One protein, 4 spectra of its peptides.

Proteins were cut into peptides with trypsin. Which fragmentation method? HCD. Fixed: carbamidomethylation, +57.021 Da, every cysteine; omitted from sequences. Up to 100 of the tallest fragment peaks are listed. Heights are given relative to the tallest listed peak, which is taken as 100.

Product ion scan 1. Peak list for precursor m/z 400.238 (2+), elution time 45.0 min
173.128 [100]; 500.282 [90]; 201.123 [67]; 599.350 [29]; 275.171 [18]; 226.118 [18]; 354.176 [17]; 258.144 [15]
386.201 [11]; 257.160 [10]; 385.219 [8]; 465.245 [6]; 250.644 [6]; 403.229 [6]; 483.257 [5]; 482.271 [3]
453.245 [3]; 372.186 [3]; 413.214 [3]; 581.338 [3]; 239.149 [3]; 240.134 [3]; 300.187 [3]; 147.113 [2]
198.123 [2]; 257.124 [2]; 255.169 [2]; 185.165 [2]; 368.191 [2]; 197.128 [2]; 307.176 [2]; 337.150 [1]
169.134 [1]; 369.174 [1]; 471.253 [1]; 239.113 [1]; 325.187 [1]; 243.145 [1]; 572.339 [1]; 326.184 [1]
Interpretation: SLVPQQK
Conf.: almost certain, 99%
Annotated peaks: 147.113 y1 | 275.171 y2 | 403.229 y3 | 500.282 y4 | 250.644 y4++ | 599.350 y5 | 201.123 b2 | 300.187 b3 | 257.160 y2-H2O | 258.144 y2-NH3 | 385.219 y3-H2O | 386.201 y3-NH3 | 482.271 y4-H2O | 483.257 y4-NH3 | 173.128 a2 | 169.134 internal-VP-CO | 197.128 internal-VP | 198.123 internal-PQ-CO | 226.118 internal-PQ | 257.124 internal-QQ | 325.187 internal-VPQ | 354.176 internal-PQQ | 453.245 internal-VPQQ

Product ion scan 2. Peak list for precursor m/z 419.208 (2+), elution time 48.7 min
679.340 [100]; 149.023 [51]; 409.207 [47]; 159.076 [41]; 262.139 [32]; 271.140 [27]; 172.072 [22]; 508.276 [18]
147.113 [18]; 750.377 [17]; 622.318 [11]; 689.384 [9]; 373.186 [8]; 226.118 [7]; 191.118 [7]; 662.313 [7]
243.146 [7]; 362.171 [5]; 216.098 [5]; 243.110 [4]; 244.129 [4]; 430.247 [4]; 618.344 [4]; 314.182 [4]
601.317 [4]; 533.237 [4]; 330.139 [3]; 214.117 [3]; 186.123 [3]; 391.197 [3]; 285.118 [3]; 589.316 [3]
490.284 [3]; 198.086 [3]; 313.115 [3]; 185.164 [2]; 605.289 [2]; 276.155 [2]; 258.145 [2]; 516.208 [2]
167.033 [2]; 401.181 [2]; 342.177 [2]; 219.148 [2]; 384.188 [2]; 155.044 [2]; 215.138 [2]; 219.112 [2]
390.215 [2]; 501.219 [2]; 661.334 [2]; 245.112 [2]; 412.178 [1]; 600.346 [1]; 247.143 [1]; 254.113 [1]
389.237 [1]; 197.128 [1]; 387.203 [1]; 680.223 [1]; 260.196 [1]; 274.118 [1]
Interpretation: SAGNVFDK
Conf.: almost certain, 99%
Annotated peaks: 147.113 y1 | 262.139 y2 | 409.207 y3 | 508.276 y4 | 622.318 y5 | 679.340 y6 | 750.377 y7 | 159.076 b2 | 216.098 b3 | 330.139 b4 | 244.129 y2-H2O | 245.112 y2-NH3 | 391.197 y3-H2O | 605.289 y5-NH3 | 661.334 y6-H2O | 662.313 y6-NH3 | 198.086 b3-H2O | 313.115 b4-NH3 | 412.178 b5-NH3 | 172.072 internal-GN | 186.123 internal-NV-CO | 214.117 internal-NV | 219.148 internal-VF-CO | 243.110 internal-AGN | 247.143 internal-VF | 271.140 internal-GNV | 342.177 internal-AGNV | 362.171 internal-VFD

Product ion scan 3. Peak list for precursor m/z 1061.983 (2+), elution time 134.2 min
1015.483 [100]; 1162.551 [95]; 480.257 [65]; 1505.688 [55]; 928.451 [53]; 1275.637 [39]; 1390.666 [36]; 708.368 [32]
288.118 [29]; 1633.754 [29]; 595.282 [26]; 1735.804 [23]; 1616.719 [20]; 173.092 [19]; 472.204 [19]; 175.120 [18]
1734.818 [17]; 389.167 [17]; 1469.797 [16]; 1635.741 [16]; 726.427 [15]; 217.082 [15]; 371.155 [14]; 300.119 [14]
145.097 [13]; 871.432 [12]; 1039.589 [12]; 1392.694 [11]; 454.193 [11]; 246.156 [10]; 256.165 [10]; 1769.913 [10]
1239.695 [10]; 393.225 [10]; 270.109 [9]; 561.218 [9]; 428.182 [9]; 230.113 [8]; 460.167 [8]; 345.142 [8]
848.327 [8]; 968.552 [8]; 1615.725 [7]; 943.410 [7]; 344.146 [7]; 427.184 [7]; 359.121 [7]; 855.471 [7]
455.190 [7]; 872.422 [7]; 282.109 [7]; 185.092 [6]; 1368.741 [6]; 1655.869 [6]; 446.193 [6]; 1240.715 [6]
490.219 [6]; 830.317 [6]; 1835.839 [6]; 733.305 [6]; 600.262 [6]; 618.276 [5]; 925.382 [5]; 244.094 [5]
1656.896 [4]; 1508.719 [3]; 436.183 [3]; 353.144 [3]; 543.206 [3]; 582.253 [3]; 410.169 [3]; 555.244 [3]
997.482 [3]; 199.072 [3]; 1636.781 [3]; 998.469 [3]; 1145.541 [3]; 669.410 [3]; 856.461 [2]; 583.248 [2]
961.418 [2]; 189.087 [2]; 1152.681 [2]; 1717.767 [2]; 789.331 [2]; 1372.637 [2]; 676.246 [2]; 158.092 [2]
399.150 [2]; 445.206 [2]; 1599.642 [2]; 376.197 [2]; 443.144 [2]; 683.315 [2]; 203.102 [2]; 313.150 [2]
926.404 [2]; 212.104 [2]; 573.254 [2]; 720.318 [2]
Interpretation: TADTTQDDLFSGYLDSFAR
Conf.: almost certain, 99%
Annotated peaks: 175.120 y1 | 246.156 y2 | 393.225 y3 | 480.257 y4 | 595.282 y5 | 708.368 y6 | 871.432 y7 | 928.451 y8 | 1015.483 y9 | 1162.551 y10 | 1275.637 y11 | 1390.666 y12 | 1505.688 y13 | 1633.754 y14 | 1734.818 y15 | 1835.839 y16 | 173.092 b2 | 288.118 b3 | 389.167 b4 | 490.219 b5 | 618.276 b6 | 733.305 b7 | 848.327 b8 | 961.418 b9 | 158.092 y1-NH3 | 376.197 y3-NH3 | 997.482 y9-H2O | 998.469 y9-NH3 | 1145.541 y10-NH3 | 1372.637 y12-H2O | 1615.725 y14-H2O | 1616.719 y14-NH3 | 1717.767 y15-NH3 | 270.109 b3-H2O | 371.155 b4-H2O | 472.204 b5-H2O | 600.262 b6-H2O | 830.317 b8-H2O | 943.410 b9-H2O | 145.097 a2 | 185.092 internal-TT-H2O | 189.087 internal-DT-CO | 199.072 internal-DT-H2O | 203.102 internal-TT | 212.104 internal-TQ-H2O | 217.082 internal-DT | 230.113 internal-TQ | 244.094 internal-QD | 344.146 internal-DDL | 345.142 internal-TQD | 359.121 internal-QDD | 455.190 internal-FSGY | 460.167 internal-TQDD

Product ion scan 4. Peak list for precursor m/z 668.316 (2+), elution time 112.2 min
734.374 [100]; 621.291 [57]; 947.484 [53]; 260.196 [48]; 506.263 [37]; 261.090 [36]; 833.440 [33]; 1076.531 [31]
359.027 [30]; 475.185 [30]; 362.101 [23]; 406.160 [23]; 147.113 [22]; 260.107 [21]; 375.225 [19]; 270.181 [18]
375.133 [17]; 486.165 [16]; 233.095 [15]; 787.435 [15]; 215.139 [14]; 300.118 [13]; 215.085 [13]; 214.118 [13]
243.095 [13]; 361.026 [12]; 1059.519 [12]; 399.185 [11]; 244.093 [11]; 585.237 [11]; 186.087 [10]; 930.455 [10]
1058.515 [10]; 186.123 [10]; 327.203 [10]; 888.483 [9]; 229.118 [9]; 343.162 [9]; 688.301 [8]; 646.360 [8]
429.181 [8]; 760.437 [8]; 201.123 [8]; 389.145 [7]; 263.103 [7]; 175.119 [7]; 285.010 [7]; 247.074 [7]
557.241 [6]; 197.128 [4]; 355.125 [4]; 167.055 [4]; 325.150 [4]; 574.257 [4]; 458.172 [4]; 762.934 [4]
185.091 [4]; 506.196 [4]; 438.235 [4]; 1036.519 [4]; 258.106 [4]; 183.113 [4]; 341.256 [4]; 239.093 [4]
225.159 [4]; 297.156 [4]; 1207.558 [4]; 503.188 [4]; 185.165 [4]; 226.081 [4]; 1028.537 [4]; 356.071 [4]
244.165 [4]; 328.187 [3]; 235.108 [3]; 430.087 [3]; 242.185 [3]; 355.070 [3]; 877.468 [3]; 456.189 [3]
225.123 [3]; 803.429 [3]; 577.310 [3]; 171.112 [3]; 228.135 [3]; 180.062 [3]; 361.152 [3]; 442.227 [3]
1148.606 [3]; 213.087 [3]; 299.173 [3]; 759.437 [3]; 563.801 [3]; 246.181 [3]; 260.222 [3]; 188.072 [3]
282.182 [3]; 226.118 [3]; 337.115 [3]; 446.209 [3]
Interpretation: GAMENVIDMDLK
Conf.: almost certain, 99%
Annotated peaks: 147.113 y1 | 260.196 y2 | 375.225 y3 | 506.263 y4 | 621.291 y5 | 734.374 y6 | 833.440 y7 | 947.484 y8 | 1076.531 y9 | 1207.558 y10 | 260.107 b3 | 389.145 b4 | 503.188 b5 | 242.185 y2-H2O | 930.455 y8-NH3 | 1058.515 y9-H2O | 486.165 b5-NH3 | 585.237 b6-NH3 | 361.152 a4 | 186.123 internal-NV-CO | 201.123 internal-ID-CO | 214.118 internal-NV | 226.081 internal-EN-H2O | 229.118 internal-ID | 233.095 internal-ME-CO | 244.093 internal-EN | 247.074 internal-DM | 261.090 internal-ME | 325.150 internal-ENV-H2O | 327.203 internal-NVI | 328.187 internal-VID | 343.162 internal-ENV | 362.101 internal-DMD | 375.133 internal-MEN | 442.227 internal-NVID | 475.185 internal-IDMD | 1059.519 y9-H2O 13C

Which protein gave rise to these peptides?
Tail-specific protease (B9G79_13740, A0A1Z3NAS6, Bdellovibrio bacteriovorus).

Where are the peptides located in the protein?
SAGNVFDK (87-94), TADTTQDDLFSGYLDSFAR (193-211), GAMENVIDMDLK (281-292), SLVPQQK (662-668).

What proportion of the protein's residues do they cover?
The protein has 673 residues and they cover 46 of them (7%).